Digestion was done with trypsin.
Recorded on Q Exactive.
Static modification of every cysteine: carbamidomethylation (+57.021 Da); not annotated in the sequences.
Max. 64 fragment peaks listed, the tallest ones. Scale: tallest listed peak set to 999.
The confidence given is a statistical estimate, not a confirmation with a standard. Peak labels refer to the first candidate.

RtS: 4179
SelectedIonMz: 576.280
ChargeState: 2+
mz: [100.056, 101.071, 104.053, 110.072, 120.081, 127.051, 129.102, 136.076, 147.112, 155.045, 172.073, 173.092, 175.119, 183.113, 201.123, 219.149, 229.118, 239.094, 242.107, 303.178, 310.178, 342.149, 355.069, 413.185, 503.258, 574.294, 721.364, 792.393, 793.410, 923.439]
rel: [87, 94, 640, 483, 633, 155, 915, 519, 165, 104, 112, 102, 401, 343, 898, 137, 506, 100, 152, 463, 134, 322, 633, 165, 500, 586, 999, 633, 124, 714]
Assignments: 175.119: y1; 303.178: y2; 503.258: y4; 574.294: y5; 721.364: y6; 792.393: y7; 923.439: y8; 229.118: b2; 342.149: b3-H2O; 413.185: b4-H2O; 201.123: a2; 101.071: imm. Q; 104.053: imm. M; 120.081: imm. F
Interpretation: EVMAFAAEQR
Reliability: firm, 99%
Modifications: none
Molecular formula: C49H78N14O16S
Intensity explained: 64%
Stretches of unproven order: E1-V2, A7-E8